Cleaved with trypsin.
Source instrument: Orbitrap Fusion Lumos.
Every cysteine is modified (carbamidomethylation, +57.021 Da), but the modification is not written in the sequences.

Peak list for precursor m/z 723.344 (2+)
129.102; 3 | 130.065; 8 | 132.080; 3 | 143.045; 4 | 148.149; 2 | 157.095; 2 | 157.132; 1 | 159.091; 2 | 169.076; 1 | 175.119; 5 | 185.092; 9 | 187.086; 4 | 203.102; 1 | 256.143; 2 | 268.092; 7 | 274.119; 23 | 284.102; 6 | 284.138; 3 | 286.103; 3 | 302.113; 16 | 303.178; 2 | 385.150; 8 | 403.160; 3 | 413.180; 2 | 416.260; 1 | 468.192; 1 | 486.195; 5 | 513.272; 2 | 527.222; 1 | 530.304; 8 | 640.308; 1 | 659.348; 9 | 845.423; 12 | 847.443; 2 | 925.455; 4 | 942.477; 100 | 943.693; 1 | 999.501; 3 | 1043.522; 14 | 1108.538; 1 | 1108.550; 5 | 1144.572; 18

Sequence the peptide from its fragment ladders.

The neutral mass calculated from the precursor m/z 723.344 and charge 2+ is 1444.673 Da.

In the y series, reading runs from the C-terminus and begins at water plus a proton (19.018):
y1 175.119: +156.101 = R
y2 303.178: +128.059 = Q
y3 416.260: +113.082 = L/I
y4 530.304: +114.044 = N
y5 659.348: +129.044 = E
y6 845.423: +186.075 = W
y7 942.477: +97.054 = P
y8 1043.522: +101.045 = T
y9 1144.572: +101.050 = T
Beyond the last y ion, up to the whole peptide (MH+): 301.11 = tentatively D + W, order unknown

The b ladder begins at 1.007 (a proton) and is read from the N-terminus:
b2 302.113: +301.106 = tentatively D + W, order unknown
b3 403.160: +101.047 = T

Partial sequence: [gap 301.106]TTPWENLQR. L = Leu or Ile.

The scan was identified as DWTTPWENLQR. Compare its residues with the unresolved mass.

The gap of 301.106 is DW, calculated 301.106.
The whole peptide comes to 1444.674 Da, against 1444.673 measured.

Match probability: 99%
Peaks accounted for: Imm-W at 159.091, y1 at 175.119, internal-TT-H2O at 185.092, internal-TT at 203.102, internal-PW-CO at 256.143, a2 at 274.119, b2-H2O at 284.102, internal-PW at 284.138, b2 at 302.113, y2 at 303.178, b3-H2O at 385.150, b3 at 403.160, internal-PWE at 413.180, y3 at 416.260, b4-H2O at 486.195, y4-NH3 at 513.272, internal-PWEN at 527.222, y4 at 530.304, internal-PWENL at 640.308, y5 at 659.348, y6 at 845.423, y7-NH3 at 925.455, y7 at 942.477, y8 at 1043.522, y9 at 1144.572